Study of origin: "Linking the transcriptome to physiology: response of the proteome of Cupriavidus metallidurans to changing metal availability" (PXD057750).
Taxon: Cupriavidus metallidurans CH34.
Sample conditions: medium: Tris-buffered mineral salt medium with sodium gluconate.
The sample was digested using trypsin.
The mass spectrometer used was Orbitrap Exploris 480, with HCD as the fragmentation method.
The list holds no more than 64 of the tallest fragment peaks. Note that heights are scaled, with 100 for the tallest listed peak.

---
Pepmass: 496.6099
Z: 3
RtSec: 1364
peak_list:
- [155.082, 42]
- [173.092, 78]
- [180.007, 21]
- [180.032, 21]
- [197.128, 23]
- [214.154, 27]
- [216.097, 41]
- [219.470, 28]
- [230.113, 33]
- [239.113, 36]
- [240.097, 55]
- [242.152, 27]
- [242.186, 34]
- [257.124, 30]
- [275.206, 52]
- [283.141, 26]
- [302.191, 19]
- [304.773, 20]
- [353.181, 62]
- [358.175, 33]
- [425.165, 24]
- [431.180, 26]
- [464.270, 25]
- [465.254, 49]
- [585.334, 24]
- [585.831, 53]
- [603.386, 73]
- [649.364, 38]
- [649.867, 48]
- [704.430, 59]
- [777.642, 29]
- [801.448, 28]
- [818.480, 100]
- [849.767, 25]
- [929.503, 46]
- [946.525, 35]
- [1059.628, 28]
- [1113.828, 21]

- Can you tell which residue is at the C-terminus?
  Lysine [K].

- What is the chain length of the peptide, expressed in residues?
  It has 13 residues.

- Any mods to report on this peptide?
  None to report.

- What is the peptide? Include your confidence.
  1. ATQQLQNTSQLKK [0.99]

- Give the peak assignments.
  155.082: b2-H2O; 173.092: b2; 214.154: int. QL-CO; 216.097: int. NT; 230.113: int. TQ; 242.152: int. QL; 242.186: int. LK; 257.124: int. QQ; 275.206: y2; 283.141: b3-H2O; 302.191: y5²⁺; 358.175: int. TQQ; 465.254: y8-NH3²⁺; 585.334: y10-H2O²⁺; 585.831: y10-NH3²⁺; 603.386: y5; 649.364: y11-H2O²⁺; 649.867: y11-NH3²⁺; 704.430: y6; 801.448: y7-NH3; 818.480: y7; 929.503: y8-NH3; 946.525: y8; 1059.628: y9

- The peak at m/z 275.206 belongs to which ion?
  The ion observed at m/z 275.206 is y2. It represents the last 2 residues (KK), charge 1+.

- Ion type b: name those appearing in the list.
  b2.

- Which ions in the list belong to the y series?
  y2, y5, y6, y7, y8 and y9.